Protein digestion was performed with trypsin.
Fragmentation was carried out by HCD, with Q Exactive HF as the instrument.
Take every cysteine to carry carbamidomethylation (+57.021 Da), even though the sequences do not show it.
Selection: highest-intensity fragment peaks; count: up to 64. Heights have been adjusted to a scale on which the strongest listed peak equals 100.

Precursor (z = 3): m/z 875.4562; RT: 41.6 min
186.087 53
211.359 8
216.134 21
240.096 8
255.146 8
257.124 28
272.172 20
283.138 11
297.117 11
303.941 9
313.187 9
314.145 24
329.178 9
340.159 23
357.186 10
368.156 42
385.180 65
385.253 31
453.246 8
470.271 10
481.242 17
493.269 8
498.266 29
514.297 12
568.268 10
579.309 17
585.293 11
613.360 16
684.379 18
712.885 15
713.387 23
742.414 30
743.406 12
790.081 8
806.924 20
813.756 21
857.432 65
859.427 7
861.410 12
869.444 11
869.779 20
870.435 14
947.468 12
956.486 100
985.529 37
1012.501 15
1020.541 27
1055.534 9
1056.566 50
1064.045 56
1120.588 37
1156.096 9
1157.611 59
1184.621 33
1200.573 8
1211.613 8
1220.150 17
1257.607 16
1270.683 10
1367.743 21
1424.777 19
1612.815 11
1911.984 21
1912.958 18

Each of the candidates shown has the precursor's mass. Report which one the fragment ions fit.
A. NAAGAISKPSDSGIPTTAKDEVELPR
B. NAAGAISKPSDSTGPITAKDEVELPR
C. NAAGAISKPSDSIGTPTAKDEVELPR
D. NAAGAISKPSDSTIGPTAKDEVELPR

B: NAAGAISKPSDSTGPITAKDEVELPR.

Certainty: very strong
Marked peaks: 186.087 b2, 216.134 SK internal, 240.096 b3-NH3, 255.146 y2-NH3, 257.124 b3, 272.172 y2, 297.117 b4-NH3, 313.187 SKP internal, 314.145 b4, 329.178 GAIS internal, 357.186 a5, 368.156 b5-NH3, 385.180 b5, 385.253 y3, 470.271 a6, 481.242 b6-NH3, 493.269 y8^2, 498.266 b6, 514.297 y4, 568.268 b7-NH3, 579.309 y10^2, 585.293 b7, 613.360 y5, 684.379 y12^2, 712.885 y13^2, 713.387 b8, 742.414 y6, 790.081 y23^3, 806.924 y15^2, 813.756 y24^3, 857.432 y7, 869.444 precursor-H2O^3, 869.779 precursor-NH3^3, 947.468 y18-H2O^2, 956.486 y18^2, 985.529 y8, 1012.501 b11, 1020.541 y19^2, 1055.534 y20-NH3^2, 1056.566 y9, 1064.045 y20^2, 1120.588 y21^2, 1156.096 y22^2, 1157.611 y10, 1184.621 y23^2, 1200.573 b13, 1211.613 y24-NH3^2, 1220.150 y24^2, 1257.607 b14, 1270.683 y11, 1367.743 y12, 1424.777 y13, 1911.984 y18